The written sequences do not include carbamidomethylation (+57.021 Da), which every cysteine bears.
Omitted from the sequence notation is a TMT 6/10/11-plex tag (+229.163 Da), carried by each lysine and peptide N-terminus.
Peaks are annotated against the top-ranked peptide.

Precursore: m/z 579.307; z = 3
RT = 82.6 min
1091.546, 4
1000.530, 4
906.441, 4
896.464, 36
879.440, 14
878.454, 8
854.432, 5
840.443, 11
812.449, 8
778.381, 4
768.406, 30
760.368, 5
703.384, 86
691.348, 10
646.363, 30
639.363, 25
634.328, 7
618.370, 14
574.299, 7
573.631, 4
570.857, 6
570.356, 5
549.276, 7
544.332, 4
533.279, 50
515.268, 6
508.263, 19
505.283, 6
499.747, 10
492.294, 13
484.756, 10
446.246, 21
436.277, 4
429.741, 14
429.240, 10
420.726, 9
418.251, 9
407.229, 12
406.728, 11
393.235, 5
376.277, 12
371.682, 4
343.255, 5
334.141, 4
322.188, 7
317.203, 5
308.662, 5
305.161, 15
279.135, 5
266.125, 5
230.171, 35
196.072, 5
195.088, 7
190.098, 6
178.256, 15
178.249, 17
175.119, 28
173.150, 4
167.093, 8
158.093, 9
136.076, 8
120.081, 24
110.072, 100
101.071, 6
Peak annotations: 175.119 is y(1) +R, 322.188 is y(2) +F, 492.294 is y(4) +GI, 639.363 is y(5) +F, 768.406 is y(6) +E, 896.464 is y(7) +Q, 317.203 is b(1) +S, 446.246 is b(2) +E, 533.279 is b(3) +S, 646.363 is b(4) +L, 703.384 is b(5) +G, 840.443 is b(6) +H, 420.726 is b(6)²⁺, 484.756 is b(7)²⁺ +Q, 549.276 is b(8)²⁺ +E, 158.093 is y(1)-NH3, 305.161 is y(2)-NH3, 878.454 is y(7)-H2O, 879.440 is y(7)-NH3, 508.263 is y(8)-H2O²⁺, 515.268 is b(3)-H2O, 418.251 is a(2), 505.283 is a(3), 618.370 is a(4), 812.449 is a(6), 573.631 is prec-NH3³⁺, 167.093 is internal-GH-CO, 195.088 is internal-GH, 266.125 is internal-HQ, 334.141 is internal-EFG, 101.071 is imm(Q), 110.072 is imm(H), 120.081 is imm(F), 230.171 is intact tag
Ranking:
1) SESLGHQEFGIFR 99%
PTMs: only the fixed ones; Elemental formula: C75[13C]4H119N20[15N]O23; From protein: Altronate dehydratase (Dhaf_3275, B8G2E3); Protein positions: 368-380; Protein's organism: Desulfitobacterium hafniense; Observed mass: 1734.899 Da; Order not shown by the fragments: G10-I11

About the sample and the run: The sample derives from Desulfitobacterium hafniense DCB-2. The sample: strain: DCB-2; material: cells; extract: OFF-Gel peptide fraction; fraction: 04. Protein digestion was performed with trypsin. Acquisition: HCD on Orbitrap Fusion Lumos.